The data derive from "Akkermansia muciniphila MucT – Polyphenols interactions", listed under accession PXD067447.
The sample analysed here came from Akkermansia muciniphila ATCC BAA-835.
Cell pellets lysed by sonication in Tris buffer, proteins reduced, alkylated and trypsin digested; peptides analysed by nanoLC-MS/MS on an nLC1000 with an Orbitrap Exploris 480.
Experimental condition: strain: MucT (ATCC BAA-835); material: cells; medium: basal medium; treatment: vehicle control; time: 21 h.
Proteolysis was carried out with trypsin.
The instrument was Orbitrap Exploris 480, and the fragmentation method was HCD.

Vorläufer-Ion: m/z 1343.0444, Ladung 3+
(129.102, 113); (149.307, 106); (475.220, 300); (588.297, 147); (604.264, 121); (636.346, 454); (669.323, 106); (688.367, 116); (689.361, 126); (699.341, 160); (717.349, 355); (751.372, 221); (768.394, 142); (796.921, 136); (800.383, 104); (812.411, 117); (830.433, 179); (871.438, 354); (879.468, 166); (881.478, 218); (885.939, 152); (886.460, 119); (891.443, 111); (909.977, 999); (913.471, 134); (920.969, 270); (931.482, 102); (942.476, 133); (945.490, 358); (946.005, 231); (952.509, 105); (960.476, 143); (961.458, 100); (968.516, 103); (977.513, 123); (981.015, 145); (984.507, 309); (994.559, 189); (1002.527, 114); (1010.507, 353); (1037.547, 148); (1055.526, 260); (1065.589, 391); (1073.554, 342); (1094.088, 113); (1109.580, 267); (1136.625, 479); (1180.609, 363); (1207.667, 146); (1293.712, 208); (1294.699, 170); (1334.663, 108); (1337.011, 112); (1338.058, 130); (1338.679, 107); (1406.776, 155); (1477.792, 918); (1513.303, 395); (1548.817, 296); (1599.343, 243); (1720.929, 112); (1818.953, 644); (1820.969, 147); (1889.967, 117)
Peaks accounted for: 636.346 (y6); 751.372 (y7); 879.468 (y8); 1010.507 (y9); 1109.580 (y10); 1180.609 (y11); 1293.712 (y12); 1406.776 (y13); 796.921 (y15(2+)); 1818.953 (y17); 909.977 (y17(2+)); 1889.967 (y18); 945.490 (y18(2+)); 981.015 (y19(2+)); 1037.547 (y20(2+)); 1094.088 (y21(2+)); 1207.667 (y23(2+)); 1477.792 (y28(2+)); 1513.303 (y29(2+)); 1548.817 (y30(2+)); 1599.343 (y31(2+)); 475.220 (b4); 588.297 (b5); 717.349 (b6); 830.433 (b7); 931.482 (b8); 1002.527 (b9); 1073.554 (b10); 871.438 (b16(2+)); 920.969 (b17(2+)); 977.513 (b18(2+)); 699.341 (b6-H2O); 812.411 (b7-H2O); 913.471 (b8-H2O); 984.507 (b9-H2O); 1055.526 (b10-H2O); 1338.679 (b13-H2O); 968.516 (b18-H2O(2+)); 669.323 (internal-PEGKEQ)
Likeliest peptide: LTMELELTAAPEGKEQVLLAAPEGELLAVMKDGTVGFR
P(correct): 99%
Not ruled out: none close
PTMs: none
Chemical formula: C178H296N44O57S2
Mass error: +1.4 ppm
Intensity explained: 72%
Bonds covered: 23 of 37
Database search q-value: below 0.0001
Species: Akkermansia muciniphila
Measured neutral mass: 4026.111 Da